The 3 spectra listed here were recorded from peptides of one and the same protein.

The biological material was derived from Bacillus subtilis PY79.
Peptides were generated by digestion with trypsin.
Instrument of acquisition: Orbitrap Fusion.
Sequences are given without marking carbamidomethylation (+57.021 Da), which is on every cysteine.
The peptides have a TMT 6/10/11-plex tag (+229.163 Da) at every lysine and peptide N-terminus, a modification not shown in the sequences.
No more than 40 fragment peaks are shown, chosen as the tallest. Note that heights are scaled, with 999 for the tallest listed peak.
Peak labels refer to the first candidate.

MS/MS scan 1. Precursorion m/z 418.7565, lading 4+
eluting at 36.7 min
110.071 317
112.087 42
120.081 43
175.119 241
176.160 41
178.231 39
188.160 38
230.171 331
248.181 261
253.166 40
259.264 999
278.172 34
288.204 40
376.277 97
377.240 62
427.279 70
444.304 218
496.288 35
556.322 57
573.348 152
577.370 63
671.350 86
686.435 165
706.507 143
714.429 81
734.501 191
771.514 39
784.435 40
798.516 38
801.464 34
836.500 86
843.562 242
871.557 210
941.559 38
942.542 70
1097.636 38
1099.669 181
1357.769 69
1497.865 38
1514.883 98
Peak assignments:
175.119,y1
444.304,y3
573.348,y4
801.464,y6
377.240,b1
734.501,b2
871.557,b3
1099.669,b5
427.279,y3-NH3
556.322,y4-NH3
278.172,y4-H2O++
671.350,y5-NH3
784.435,y6-NH3
706.507,a2
843.562,a3
110.071,immonium H
112.087,immonium R-NH3
120.081,immonium F
230.171,whole tag
Proposed peptides:
1. FKHIDELRR - 99%

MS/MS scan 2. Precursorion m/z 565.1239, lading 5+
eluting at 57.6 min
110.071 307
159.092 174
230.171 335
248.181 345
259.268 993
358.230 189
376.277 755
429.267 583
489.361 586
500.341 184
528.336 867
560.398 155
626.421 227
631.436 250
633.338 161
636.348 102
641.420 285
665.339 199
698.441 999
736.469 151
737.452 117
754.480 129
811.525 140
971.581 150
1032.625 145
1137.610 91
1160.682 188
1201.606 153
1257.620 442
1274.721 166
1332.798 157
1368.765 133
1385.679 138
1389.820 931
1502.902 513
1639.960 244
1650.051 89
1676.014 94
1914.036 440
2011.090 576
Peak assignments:
376.277,y1
489.361,y2
626.421,y3
754.480,y4
1332.798,y9
1389.820,y10
1502.902,y11
1639.960,y12
1914.036,y15
2011.090,y16
358.230,b1
429.267,b2
528.336,b3
641.420,b4
698.441,b5
811.525,b6
736.469,y4-H2O
737.452,y4-NH3
500.341,a3
110.071,immonium H
230.171,whole tag
Proposed peptides:
1. QAVIGLPGGCHLGPRPIDQHIK - 99%

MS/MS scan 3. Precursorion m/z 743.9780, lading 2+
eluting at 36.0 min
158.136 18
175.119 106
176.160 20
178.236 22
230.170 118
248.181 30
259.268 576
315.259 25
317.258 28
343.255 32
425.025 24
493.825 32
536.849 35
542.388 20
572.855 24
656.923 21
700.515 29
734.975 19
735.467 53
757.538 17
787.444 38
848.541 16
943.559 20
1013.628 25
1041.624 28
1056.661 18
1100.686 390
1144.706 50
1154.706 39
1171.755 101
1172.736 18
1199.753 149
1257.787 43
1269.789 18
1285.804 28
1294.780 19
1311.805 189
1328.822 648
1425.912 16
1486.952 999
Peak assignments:
175.119,y1
787.444,y8
1144.706,y9
572.855,y9++
343.255,b1
700.515,b2
757.538,b3
493.825,b6++
1100.686,b7
1199.753,b8
656.923,b9++
315.259,a1
1171.755,a8
734.975,precursor-H2O++
735.467,precursor-NH3++
1486.952,precursor
230.170,whole tag
Proposed peptides:
1. IKGAGTNVIR - 99%

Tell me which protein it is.
UDP-N-acetylglucosamine 1-carboxyvinyltransferase 2 (murAB, P19670).

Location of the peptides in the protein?
QAVIGLPGGCHLGPRPIDQHIK (107-128), IKGAGTNVIR (205-214), FKHIDELRR (332-340).

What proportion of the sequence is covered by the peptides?
41/429 residues (10%).